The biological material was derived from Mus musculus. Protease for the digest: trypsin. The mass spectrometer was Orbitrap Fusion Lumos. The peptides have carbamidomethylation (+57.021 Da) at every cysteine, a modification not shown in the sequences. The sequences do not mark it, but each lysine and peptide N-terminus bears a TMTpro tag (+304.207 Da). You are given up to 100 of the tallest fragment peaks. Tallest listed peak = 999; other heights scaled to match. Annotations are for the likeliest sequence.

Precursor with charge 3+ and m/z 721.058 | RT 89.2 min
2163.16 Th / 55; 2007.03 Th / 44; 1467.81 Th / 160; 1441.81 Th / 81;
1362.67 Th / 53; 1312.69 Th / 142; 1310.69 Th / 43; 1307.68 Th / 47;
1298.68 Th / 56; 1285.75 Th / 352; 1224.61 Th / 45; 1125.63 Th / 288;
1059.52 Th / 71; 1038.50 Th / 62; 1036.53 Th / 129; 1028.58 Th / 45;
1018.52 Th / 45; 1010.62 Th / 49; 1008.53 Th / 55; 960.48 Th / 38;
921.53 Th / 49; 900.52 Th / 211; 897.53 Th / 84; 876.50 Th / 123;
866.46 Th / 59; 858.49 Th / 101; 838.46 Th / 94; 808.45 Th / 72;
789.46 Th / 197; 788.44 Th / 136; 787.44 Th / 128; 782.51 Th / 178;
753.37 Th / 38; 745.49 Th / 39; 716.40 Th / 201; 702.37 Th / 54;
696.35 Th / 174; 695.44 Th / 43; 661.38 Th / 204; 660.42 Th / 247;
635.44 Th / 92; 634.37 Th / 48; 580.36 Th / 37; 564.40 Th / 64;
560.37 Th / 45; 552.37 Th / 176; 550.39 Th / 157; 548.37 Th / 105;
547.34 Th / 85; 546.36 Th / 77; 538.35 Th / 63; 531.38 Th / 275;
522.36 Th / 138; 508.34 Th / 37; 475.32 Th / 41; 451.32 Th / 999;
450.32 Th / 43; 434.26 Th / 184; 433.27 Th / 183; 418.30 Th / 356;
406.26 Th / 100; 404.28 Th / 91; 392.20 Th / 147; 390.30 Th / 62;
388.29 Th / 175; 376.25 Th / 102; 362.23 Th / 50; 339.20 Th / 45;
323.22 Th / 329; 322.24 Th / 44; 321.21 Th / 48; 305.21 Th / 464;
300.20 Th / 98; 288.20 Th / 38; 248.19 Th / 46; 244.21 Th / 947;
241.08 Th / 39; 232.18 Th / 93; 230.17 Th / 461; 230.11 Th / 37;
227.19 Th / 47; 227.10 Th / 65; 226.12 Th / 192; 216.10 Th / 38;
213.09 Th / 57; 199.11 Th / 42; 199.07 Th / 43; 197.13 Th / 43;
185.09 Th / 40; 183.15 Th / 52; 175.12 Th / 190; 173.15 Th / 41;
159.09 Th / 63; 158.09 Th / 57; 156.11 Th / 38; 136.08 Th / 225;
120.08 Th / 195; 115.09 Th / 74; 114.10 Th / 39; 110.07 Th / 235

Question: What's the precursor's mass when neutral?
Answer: From (m/z − 1.00728) × 3 we get 2160.152 Da.

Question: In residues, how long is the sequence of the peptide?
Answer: Residues: 16.

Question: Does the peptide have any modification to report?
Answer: None to report.

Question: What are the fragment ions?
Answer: 175.12 is y1+; 288.20 is y2+; 716.40 is y6+; 787.44 is y7+; 900.52 is y8+; 1028.58 is y9+; 1125.63 is y10+; 418.30 is b1+; 531.38 is b2+; 660.42 is b3+; 789.46 is b4+; 876.50 is b5+; 1036.53 is b6+; 158.09 is y1-NH3+; 858.49 is b5-H2O+; 1018.52 is b6-H2O+; 390.30 is a1+; 1008.53 is a6+; 339.20 is internal-PQL; 305.21 is tag ion

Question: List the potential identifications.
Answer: LIEESCPQLANSVQIR
Posterior probability: 0.99
Other candidates: none

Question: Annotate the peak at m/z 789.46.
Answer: The ion b4+ accounts for m/z 789.46: the first 4 residues (LIEE), charge 1+.

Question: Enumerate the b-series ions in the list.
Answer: b1, b2, b3, b4, b5 and b6.

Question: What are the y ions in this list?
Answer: y1, y2, y6, y7, y8, y9 and y10.

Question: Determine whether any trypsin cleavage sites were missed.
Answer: No missed cleavages.